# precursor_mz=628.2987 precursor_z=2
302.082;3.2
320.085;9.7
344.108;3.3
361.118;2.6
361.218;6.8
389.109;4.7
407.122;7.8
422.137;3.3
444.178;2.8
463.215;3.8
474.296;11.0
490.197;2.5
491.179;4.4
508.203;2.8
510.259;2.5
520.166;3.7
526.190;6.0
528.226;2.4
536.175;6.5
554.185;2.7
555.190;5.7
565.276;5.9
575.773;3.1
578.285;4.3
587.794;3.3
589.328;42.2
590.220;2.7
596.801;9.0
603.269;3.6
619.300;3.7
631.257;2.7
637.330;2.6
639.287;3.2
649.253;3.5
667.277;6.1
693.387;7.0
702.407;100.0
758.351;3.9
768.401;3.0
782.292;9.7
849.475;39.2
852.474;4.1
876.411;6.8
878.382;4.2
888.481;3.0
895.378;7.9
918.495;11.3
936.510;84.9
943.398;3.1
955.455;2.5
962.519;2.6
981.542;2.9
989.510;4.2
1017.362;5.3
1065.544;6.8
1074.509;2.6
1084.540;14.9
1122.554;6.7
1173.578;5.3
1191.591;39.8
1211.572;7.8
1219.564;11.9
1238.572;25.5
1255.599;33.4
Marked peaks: 361.218 y3, 474.296 y4, 589.328 y5, 702.407 y6, 849.475 y7, 936.510 y8, 320.085 b3, 407.122 b4, 554.185 b5, 667.277 b6, 782.292 b7, 895.378 b8, 918.495 y8-H2O, 1065.544 y9-H2O, 1122.554 y10-H2O, 302.082 b3-H2O, 389.109 b4-H2O, 536.175 b5-H2O, 603.269 b6-CH4SO, 649.253 b6-H2O, 526.190 a5, 619.300 precursor-H2O(2+), 463.215 internal SFLD
Best candidate: DGM[+15.9949]SFLDLSVR
Confidence in the match: secure
PTMs: oxidation on M3
Chemical formula: C53H86N14O19S
Error: -6.8 ppm
Share of listed intensity explained: 59%
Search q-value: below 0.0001
Source protein: UTP--glucose-1-phosphate uridylyltransferase (PDIGIT_LOCUS7501, A0A9W4UDY4)
Position in protein: 146-156

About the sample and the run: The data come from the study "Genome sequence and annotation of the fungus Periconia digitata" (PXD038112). Source organism: Periconia digitata. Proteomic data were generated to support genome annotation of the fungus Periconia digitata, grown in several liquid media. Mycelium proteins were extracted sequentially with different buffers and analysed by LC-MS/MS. Sample conditions: strain: Y3 (CNCM I-4278); material: mycelium. Peptides were generated by digestion with trypsin. For these measurements the instrument was timsTOF Pro.